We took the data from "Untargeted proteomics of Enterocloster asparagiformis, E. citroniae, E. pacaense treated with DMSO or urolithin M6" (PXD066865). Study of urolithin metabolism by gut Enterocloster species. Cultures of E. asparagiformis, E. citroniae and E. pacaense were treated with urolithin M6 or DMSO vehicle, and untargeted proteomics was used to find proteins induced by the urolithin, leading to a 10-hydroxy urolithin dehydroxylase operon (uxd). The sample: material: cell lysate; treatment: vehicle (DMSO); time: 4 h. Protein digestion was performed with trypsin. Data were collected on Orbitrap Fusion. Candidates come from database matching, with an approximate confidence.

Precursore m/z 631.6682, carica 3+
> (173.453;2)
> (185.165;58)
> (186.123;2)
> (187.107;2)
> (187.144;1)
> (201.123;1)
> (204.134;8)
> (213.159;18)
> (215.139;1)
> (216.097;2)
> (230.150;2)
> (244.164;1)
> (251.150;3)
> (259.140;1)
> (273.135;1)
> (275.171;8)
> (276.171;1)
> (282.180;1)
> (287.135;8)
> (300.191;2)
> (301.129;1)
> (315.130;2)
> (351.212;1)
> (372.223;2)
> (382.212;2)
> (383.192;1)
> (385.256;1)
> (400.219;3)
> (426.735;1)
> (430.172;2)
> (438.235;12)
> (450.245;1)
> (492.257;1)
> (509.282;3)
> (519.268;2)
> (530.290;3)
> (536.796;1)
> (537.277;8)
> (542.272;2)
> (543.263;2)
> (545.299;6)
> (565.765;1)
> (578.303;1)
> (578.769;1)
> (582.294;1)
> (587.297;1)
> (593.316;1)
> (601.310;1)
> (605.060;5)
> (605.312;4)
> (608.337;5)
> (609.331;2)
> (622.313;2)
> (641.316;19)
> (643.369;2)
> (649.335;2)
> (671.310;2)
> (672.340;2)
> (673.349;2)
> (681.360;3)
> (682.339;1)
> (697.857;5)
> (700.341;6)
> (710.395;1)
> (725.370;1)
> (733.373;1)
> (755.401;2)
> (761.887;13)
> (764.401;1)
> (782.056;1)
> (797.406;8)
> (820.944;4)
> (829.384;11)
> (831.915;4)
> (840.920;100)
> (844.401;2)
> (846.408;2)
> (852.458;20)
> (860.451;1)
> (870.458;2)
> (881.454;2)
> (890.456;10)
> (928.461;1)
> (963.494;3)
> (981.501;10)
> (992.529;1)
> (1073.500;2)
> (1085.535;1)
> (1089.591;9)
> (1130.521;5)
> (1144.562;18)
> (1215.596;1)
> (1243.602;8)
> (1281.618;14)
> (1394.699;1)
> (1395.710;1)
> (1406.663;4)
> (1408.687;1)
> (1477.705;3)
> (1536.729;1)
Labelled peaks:
- y2 +GK, 204.134
- y3 +A, 275.171
- y4 +Y, 438.235
- y6 +GI, 608.337
- y7 +F, 755.401
- y8 +P, 852.458
- y8++, 426.735
- y9 +E, 981.501
- y10 +Y, 1144.562
- y11 +H, 1281.618
- y11++, 641.316
- y12 +I, 1394.699
- y12++, 697.857
- y13++ +A, 733.373
- y14++ +G, 761.887
- y15++ +A, 797.406
- y16++ +S, 840.920
- y17++ +V, 890.456
- b2 +LV, 213.159
- b3 +S, 300.191
- y2-H2O, 186.123
- y2-NH3, 187.107
- y9-H2O, 963.494
- y16-H2O++, 831.915
- y17-H2O++, 881.454
- b3-H2O, 282.180
- a2, 185.165
- internal SAG, 216.097
- internal IH, 251.150
- internal HY-CO, 273.135
- internal SAGA, 287.135
- internal HY, 301.129
- internal HYE, 430.172
- internal PFGIYA, 649.335
- y12 M+1, 1395.710
Sequence: LVSAGAIHYEPFGIYAGK
Confidence in the match: secure
Theoretical neutral mass: 1891.9832 Da
Bonds covered: 15 of 17
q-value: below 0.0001
Protein's organism: Enterocloster citroniae
Measured neutral mass: 1891.983 Da
Residues whose order the peaks leave open: G13-I14, G17-K18